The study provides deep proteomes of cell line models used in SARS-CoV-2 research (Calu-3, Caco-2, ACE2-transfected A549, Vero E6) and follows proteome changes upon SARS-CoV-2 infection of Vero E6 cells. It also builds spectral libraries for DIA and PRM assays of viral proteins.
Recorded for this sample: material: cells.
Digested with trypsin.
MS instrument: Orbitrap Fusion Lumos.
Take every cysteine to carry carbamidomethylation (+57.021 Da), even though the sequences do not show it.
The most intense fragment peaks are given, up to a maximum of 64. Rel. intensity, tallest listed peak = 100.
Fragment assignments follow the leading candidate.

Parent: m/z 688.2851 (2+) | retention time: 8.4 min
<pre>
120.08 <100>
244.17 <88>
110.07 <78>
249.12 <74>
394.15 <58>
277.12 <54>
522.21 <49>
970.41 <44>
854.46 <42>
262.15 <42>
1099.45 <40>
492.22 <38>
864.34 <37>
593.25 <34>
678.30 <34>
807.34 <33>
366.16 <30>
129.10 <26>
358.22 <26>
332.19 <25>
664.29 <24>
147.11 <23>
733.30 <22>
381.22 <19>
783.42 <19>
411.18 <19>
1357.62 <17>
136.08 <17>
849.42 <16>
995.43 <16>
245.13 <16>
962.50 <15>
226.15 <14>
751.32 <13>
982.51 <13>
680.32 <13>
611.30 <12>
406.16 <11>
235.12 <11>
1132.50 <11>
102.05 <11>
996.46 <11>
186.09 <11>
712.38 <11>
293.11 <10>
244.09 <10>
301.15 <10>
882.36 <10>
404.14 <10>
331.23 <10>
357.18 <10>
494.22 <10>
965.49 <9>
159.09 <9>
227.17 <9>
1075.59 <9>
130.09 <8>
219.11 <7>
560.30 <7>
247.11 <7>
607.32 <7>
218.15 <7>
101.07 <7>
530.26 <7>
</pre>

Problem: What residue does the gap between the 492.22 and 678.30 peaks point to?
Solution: A gap of 186.08 fits tryptophan (W), residue mass 186.08.

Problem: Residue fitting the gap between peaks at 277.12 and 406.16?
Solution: They sit 129.04 apart, and that matches glutamate (E) (residue mass 129.04).

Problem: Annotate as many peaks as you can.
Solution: 101.07 -> imm. Q, 102.05 -> imm. E, 120.08 -> imm. F, 129.10 -> y1-H2O, 130.09 -> y1-NH3, 136.08 -> imm. Y, 147.11 -> y1, 159.09 -> imm. W, 249.12 -> a2, 277.12 -> b2, 332.19 -> y3, 406.16 -> b3, 492.22 -> y4, 678.30 -> y5, 807.34 -> y6, 970.41 -> y7, 1099.45 -> y8

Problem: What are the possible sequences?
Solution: FEEYEWCGQK
Reliability: 99%

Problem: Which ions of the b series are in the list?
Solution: b2 and b3.

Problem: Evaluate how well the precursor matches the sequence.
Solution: The mass error is +0.4 ppm, as the calculated m/z is 688.2848.

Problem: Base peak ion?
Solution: You are looking at imm. F at m/z 120.08, which corresponds to the immonium ion of phenylalanine.

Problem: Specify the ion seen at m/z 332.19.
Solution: m/z 332.19 is identified as y3, representing the last 3 residues (GQK), charge 1+.